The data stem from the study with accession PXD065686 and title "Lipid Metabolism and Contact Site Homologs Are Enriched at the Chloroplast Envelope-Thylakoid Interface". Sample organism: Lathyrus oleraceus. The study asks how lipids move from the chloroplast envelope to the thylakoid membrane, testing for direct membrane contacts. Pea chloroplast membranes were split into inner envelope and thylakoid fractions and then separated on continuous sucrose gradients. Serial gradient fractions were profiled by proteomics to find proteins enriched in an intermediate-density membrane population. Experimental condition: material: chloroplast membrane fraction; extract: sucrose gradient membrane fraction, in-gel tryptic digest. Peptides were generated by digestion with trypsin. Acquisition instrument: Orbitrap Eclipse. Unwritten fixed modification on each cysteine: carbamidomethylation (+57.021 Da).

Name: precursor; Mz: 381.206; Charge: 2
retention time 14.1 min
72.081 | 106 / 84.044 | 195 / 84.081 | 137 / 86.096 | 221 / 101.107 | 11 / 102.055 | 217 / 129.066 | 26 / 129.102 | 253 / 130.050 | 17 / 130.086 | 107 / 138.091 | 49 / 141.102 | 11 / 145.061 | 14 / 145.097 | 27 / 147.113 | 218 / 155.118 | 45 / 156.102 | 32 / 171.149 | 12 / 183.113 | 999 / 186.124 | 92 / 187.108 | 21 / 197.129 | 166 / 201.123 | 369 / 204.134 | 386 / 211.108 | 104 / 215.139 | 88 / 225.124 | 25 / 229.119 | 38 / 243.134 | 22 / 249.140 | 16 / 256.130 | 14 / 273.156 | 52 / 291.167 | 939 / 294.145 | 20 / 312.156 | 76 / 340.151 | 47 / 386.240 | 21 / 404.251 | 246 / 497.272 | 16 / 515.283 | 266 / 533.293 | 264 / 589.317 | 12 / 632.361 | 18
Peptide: EVEISGK
Confidence: 99%
Formula: C32H56N8O13
Share of listed intensity explained: 74%
Backbone bonds with an ion: 6 of 6
Species: Pisum sativum
Measured neutral mass: 760.397 Da
Stretches of unproven order: none
Explained peaks: 72.081 immonium V; 84.044 immonium E-H2O; 84.081 immonium K-NH3; 86.096 immonium L/I; 101.107 immonium K; 102.055 a1; 129.102 y1-H2O; 130.086 y1-NH3; 145.061 int SG; 147.113 y1; 186.124 y2-H2O; 187.108 y2-NH3; 201.123 a2; 204.134 y2; 211.108 b2-H2O; 215.139 int EI-CO; 225.124 int EI-H2O; 229.119 b2; 243.134 int EI; 273.156 y3-H2O; 291.167 y3; 340.151 b3-H2O; 386.240 y4-H2O; 404.251 y4; 515.283 y5-H2O; 533.293 y5; 632.361 y6